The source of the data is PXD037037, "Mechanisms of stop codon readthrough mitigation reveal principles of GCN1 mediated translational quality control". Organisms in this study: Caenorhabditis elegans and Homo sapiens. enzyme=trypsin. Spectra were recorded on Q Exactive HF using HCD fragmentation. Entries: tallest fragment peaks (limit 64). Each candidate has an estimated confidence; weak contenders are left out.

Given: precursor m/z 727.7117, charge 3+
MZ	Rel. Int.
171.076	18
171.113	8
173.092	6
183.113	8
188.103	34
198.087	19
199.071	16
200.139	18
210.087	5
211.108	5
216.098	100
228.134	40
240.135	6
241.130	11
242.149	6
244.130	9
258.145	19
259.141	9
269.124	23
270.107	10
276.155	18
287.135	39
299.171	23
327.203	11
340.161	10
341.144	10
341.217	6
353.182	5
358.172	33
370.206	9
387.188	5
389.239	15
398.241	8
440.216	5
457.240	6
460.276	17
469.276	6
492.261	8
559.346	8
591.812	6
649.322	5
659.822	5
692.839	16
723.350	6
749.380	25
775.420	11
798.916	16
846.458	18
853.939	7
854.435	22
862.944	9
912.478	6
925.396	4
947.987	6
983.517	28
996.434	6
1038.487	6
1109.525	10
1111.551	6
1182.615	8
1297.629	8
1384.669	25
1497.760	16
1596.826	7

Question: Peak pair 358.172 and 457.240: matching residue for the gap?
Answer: The gap is 99.068, which matches valine (V), residue mass 99.068.

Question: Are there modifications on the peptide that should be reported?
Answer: No.

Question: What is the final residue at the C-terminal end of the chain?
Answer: Lysine, symbol K.

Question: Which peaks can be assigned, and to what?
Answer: 276.155 y2; 389.239 y3; 460.276 y4; 559.346 y5; 775.420 y7; 846.458 y8; 983.517 y9; 492.261 y9²⁺; 1182.615 y11; 591.812 y11²⁺; 1297.629 y12; 649.322 y12²⁺; 1384.669 y13; 692.839 y13²⁺; 1497.760 y14; 749.380 y14²⁺; 1596.826 y15; 798.916 y15²⁺; 862.944 y16²⁺; 912.478 y17²⁺; 216.098 b2; 287.135 b3; 358.172 b4; 457.240 b5; 258.145 y2-H2O; 853.939 y16-H2O²⁺; 854.435 y16-NH3²⁺; 198.087 b2-H2O; 199.071 b2-NH3; 269.124 b3-H2O; 270.107 b3-NH3; 340.161 b4-H2O; 341.144 b4-NH3; 440.216 b5-NH3; 659.822 b13-NH3²⁺; 188.103 a2; 259.141 a3; 171.113 internal-AV; 173.092 internal-TA; 200.139 internal-VQ-CO; 228.134 internal-VQ; 242.149 internal-AAV; 244.130 internal-TAA; 299.171 internal-AVQ; 327.203 internal-VQV; 341.217 internal-QVL; 370.206 internal-AAVQ; 387.188 internal-LSDA; 398.241 internal-AVQV

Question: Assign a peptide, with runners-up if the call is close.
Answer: NTAAVQVLSDAQHASEVALEK
Assignment confidence: 0.99

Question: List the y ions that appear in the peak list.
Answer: y2, y3, y4, y5, y7, y8, y9, y11, y12, y13, y14, y15, y16 and y17.

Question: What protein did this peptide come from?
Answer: Peptidase_M16 domain-containing protein (ucr-2.1, G5EDD1, Caenorhabditis elegans), residues 349 to 369.